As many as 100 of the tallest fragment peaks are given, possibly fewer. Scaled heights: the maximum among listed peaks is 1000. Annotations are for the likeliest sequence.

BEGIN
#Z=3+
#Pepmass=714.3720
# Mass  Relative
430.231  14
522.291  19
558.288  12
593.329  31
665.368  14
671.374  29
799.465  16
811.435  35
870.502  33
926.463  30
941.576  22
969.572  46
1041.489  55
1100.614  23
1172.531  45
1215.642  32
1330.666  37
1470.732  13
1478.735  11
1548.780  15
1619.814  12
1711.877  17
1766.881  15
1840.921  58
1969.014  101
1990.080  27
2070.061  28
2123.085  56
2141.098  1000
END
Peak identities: 522.291 -> y4, 593.329 -> y5, 811.435 -> y7, 926.463 -> y8, 1041.489 -> y9, 1172.531 -> y10, 1470.732 -> y13, 1711.877 -> y15, 1840.921 -> y16, 1969.014 -> y17, 2070.061 -> y18, 430.231 -> b4, 558.288 -> b5, 671.374 -> b6, 799.465 -> b7, 870.502 -> b8, 969.572 -> b9, 1100.614 -> b10, 1215.642 -> b11, 1330.666 -> b12, 1548.780 -> b14, 1619.814 -> b15, 1766.881 -> b16, 941.576 -> a9, 2141.098 -> precursor
Peptide: ATKEQLKAVMDDFAAFVEK [99%]
PTMs: none | Formula: C96H153N23O30S | Calculated mass: 2140.0874 Da | Precursor mass error: +3.1 ppm | Matched intensity: 94% | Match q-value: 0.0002 | Stretches of unproven order: F13-A14, V17-K19

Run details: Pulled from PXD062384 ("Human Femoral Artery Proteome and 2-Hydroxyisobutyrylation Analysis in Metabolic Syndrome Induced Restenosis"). Sample organism: Homo sapiens. The digestion used trypsin. Instrument used: timsTOF Pro. Multiply charged fragments may be listed at their singly charged m/z, since the data were charge-deconvoluted.